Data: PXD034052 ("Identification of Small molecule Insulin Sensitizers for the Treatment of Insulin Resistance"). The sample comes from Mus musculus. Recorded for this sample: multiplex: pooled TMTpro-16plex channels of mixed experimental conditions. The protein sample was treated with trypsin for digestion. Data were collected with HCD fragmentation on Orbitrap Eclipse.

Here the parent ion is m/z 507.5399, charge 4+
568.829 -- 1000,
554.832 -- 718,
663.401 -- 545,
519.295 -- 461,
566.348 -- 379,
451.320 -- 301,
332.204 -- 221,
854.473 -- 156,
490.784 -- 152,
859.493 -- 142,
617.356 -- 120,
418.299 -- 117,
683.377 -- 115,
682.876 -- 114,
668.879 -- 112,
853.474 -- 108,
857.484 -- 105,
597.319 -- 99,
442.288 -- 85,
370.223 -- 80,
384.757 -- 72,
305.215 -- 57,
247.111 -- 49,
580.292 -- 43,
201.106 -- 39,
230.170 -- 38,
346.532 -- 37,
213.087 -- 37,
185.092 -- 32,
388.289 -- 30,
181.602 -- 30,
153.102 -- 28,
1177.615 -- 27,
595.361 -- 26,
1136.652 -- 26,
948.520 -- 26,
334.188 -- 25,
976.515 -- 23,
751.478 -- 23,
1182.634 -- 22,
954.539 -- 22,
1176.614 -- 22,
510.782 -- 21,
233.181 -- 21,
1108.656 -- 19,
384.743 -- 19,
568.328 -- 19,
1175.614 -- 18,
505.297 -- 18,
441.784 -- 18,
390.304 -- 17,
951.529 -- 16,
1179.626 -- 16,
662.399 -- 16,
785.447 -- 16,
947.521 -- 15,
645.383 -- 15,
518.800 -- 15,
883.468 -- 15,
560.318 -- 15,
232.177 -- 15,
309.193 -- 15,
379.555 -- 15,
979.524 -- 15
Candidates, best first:
  (tmtpro)-HLGRPDGVPMPDK(tmtpro): 98%
Precursor error: +1.3 ppm
Matched intensity: 59%
Bonds covered: 8 of 12
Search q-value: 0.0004
Protein match: Phosphoglycerate kinase 1 (Pgk1, P09411)
Location: 63-75
Neutral mass: 2026.130 Da
Specificity: one end was not made by the enzyme
Order not shown by the fragments: H1-R4, P5-D6
Peak identities: b8++ at 568.829 | y3 at 663.401 | b7++ at 519.295 | y2 at 566.348 | y1 at 451.320 | y3++ at 332.204 | b6++ at 490.784 | b9++ at 617.356 | b10++ isotope at 683.377 | b10++ at 682.876 | whole tag at 305.215 | b7+++ at 346.532 | int(PD) at 213.087 | int(PD-CO) at 185.092 | b8 at 1136.652 | b7-NH3++ at 510.782 | a8 at 1108.656 | b4++ at 384.743 | b8-NH3++ at 560.318 | b8+++ at 379.555